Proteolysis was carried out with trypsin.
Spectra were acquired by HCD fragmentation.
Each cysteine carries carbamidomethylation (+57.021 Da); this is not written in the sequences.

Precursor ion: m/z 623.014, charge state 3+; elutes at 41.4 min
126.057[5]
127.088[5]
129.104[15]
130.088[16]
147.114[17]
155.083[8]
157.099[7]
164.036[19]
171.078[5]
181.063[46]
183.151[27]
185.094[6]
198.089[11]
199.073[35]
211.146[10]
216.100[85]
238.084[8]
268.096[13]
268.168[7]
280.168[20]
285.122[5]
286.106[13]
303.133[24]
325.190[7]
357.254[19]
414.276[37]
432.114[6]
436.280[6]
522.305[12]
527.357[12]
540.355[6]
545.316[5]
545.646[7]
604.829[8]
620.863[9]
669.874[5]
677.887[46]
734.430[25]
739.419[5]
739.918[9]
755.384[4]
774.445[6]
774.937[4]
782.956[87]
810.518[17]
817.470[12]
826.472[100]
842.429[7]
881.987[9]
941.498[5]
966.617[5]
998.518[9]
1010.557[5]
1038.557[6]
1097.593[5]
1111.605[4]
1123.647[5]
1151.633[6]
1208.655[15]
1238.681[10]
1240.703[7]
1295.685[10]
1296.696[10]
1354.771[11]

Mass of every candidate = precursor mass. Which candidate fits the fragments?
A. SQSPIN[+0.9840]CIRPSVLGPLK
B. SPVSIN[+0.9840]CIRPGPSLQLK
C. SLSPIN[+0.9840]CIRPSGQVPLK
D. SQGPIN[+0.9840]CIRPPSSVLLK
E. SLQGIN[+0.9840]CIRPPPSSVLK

Select A (SQSPIN[+0.9840]CIRPSVLGPLK). Count the b and y ions that match: 14 for A, 2 for B, 2 for C, 3 for D and 1 for E.

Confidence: 99%
Peak labels: [(127.088, "GP-CO internal"), (129.104, "y1-H2O"), (130.088, "y1-NH3"), (147.114, "y1"), (155.083, "GP internal"), (157.099, "SP-CO internal"), (183.151, "PI-CO internal"), (185.094, "SP internal"), (198.089, "b2-H2O"), (199.073, "b2-NH3"), (211.146, "PI internal"), (216.100, "b2"), (268.168, "LGP internal"), (285.122, "b3-H2O"), (286.106, "b3-NH3"), (303.133, "b3"), (357.254, "y3"), (414.276, "y4"), (522.305, "y14(3+)"), (527.357, "y5"), (540.355, "y10(2+)"), (677.887, "y12(2+)"), (734.430, "y13(2+)"), (774.445, "y14-NH3(2+)"), (782.956, "y14(2+)"), (810.518, "y8"), (817.470, "y15-H2O(2+)"), (826.472, "y15(2+)"), (881.987, "y16-NH3(2+)"), (966.617, "y9"), (1354.771, "y12")]